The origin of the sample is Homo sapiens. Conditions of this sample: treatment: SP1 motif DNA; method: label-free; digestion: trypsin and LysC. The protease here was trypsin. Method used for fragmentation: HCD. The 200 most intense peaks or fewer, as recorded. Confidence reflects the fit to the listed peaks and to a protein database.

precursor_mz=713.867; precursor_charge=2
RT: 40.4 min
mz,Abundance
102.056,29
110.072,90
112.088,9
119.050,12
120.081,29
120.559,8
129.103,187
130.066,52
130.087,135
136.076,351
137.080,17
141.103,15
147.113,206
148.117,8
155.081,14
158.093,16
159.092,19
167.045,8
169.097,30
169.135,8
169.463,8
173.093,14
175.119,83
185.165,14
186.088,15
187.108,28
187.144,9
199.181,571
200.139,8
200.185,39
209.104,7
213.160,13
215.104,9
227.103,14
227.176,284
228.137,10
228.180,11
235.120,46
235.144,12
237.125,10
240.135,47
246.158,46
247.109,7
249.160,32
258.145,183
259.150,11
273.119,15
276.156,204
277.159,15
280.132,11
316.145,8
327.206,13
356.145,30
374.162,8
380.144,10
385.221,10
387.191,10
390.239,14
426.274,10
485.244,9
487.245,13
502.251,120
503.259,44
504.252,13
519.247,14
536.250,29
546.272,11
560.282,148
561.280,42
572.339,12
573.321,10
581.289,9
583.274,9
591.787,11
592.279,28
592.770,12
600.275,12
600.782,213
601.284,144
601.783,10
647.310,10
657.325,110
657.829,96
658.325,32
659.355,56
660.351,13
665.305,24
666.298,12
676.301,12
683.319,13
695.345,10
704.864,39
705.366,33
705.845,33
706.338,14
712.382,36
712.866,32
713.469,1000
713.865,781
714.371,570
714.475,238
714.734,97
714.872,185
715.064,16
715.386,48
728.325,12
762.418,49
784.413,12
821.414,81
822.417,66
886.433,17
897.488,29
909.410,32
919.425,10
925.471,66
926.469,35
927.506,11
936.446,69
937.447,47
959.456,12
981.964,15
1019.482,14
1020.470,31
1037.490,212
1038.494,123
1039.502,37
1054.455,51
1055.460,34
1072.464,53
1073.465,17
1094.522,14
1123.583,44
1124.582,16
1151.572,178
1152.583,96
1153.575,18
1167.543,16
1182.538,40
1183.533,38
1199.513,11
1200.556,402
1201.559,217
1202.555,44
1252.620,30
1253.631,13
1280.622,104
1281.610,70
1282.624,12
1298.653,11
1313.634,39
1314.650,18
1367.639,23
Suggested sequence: LLYTDRYPEEK [99%]
Molecular formula: C65H99N15O21; Explained intensity: 68%; From protein: Transcription termination factor 1 (TTF1, Q15361); Location: 566-576; Species: Homo sapiens; Residues whose order the peaks leave open: P8-E9
Peak identities: 102.056: imm E | 112.088: imm R-NH3 | 129.103: y1-H2O | 130.087: y1-NH3 | 136.076: imm Y | 137.080: imm Y iso1 | 147.113: y1 | 148.117: y1 iso1 | 199.181: a2 | 200.185: a2 iso1 | 227.103: PE internal | 227.176: b2 | 228.180: b2 iso1 | 258.145: y2-H2O | 259.150: y2-H2O iso1 | 276.156: y2 | 277.159: y2 iso1 | 356.145: PEE internal | 380.144: YTD internal | 387.191: y3-H2O | 390.239: b3 | 502.251: y4 | 519.247: y8²⁺ | 536.250: YTDR internal | 546.272: RYPE internal | 600.782: y9²⁺ | 601.284: y9²⁺ iso1 | 601.783: y9²⁺ iso2 | 647.310: y5-H2O | 657.325: y10²⁺ | 657.829: y10²⁺ iso1 | 658.325: y10²⁺ iso2 | 665.305: y5 | 704.864: p-H2O²⁺ | 705.366: p-H2O²⁺ iso1 | 713.865: p²⁺ | 714.371: p²⁺ iso1 | 714.872: p²⁺ iso2 | 762.418: b6 | 821.414: y6 | 822.417: y6 iso1 | 897.488: a7 | 919.425: y7-NH3 | 925.471: b7 | 926.469: b7 iso1 | 936.446: y7 | 937.447: y7 iso1 | 1019.482: y8-H2O | 1020.470: y8-NH3 | 1037.490: y8 | 1038.494: y8 iso1 | 1039.502: y8 iso2 | 1123.583: a9 | 1124.582: a9 iso1 | 1151.572: b9 | 1152.583: b9 iso1 | 1182.538: y9-H2O | 1183.533: y9-H2O iso1 | 1200.556: y9 | 1201.559: y9 iso1 | 1202.555: y9 iso2 | 1252.620: a10 | 1253.631: a10 iso1 | 1280.622: b10 | 1313.634: y10